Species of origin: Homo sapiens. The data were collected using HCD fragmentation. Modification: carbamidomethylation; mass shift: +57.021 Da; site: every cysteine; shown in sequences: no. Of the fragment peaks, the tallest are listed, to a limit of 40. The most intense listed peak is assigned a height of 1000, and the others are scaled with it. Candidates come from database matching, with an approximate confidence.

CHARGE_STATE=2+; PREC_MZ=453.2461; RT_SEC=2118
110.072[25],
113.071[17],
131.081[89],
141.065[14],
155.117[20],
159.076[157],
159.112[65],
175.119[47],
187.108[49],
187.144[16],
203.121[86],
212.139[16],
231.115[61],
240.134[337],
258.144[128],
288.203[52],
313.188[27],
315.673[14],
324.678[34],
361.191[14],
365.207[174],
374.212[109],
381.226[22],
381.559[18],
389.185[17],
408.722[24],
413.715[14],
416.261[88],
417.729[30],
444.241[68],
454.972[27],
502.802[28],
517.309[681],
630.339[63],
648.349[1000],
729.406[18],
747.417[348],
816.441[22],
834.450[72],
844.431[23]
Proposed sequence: ASVMTQLR
Confidence in the match: very strong, 99%
Theoretical neutral mass: 904.4800 Da
Precursor error: -2.6 ppm
Cleavages seen: 7 of 7
Taxon: Homo sapiens
Observed mass: 904.478 Da
Peak assignments: 175.12: y1; 288.20: y2; 416.26: y3; 517.31: y4; 648.35: y5; 324.68: y5^2; 747.42: y6; 374.21: y6^2; 834.45: y7; 417.73: y7^2; 159.08: b2; 258.14: b3; 389.19: b4; 630.34: y5-18; 315.67: y5-18^2; 729.41: y6-18; 365.21: y6-18^2; 816.44: y7-18; 408.72: y7-18^2; 141.07: b2-18; 240.13: b3-18; 131.08: a2; 361.19: a4; 444.24: prec-18^2; 159.11: int(SV-28); 187.11: int(SV); 203.12: int(VM-28); 231.12: int(VM)